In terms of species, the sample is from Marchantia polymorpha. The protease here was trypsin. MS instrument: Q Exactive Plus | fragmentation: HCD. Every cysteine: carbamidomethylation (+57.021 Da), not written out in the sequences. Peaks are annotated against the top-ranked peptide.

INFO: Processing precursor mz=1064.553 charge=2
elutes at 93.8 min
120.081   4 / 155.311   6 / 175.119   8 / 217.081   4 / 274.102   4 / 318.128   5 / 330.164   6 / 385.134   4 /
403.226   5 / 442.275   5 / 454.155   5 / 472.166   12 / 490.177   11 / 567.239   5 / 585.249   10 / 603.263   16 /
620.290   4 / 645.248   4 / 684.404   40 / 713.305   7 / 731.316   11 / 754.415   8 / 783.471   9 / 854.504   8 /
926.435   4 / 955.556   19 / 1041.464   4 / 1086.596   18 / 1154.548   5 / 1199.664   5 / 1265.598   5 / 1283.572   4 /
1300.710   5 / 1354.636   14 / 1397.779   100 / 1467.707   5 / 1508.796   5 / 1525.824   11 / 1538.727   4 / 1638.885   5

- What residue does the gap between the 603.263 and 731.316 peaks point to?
  The distance between the peaks is 128.053, which fits the residue mass of glutamine (Q), 128.059.

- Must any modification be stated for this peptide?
  No reportable modification.

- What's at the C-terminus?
  Arginine [R].

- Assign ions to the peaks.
  * 175.119 = y1 +R
* 403.226 = y3 +LD
* 684.404 = y6 +PAI
* 783.471 = y7 +V
* 854.504 = y8 +A
* 955.556 = y9 +T
* 1086.596 = y10 +M
* 1199.664 = y11 +L
* 1300.710 = y12 +T
* 1397.779 = y13 +P
* 1525.824 = y14 +Q
* 274.102 = b3 +GDT
* 490.177 = b5 +SE
* 603.263 = b6 +L
* 731.316 = b7 +Q
* 1508.796 = y14-NH3
* 754.415 = y14-H2O²⁺
* 472.166 = b5-H2O
* 585.249 = b6-H2O
* 713.305 = b7-H2O
* 217.081 = int DT
* 318.128 = int TSE
* 330.164 = int SEL

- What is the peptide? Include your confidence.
  GDTSELQPTLMTAVPAILDR
Chance of being right: 0.99
Alternatives: none close

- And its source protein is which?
  AMP-dependent synthetase/ligase domain-containing protein (AXG93_4689s1420, A0A176WMJ8), residues 485 to 504 (other genes whose proteins hold it: 1).

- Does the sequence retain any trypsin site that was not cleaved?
  The peptide contains none.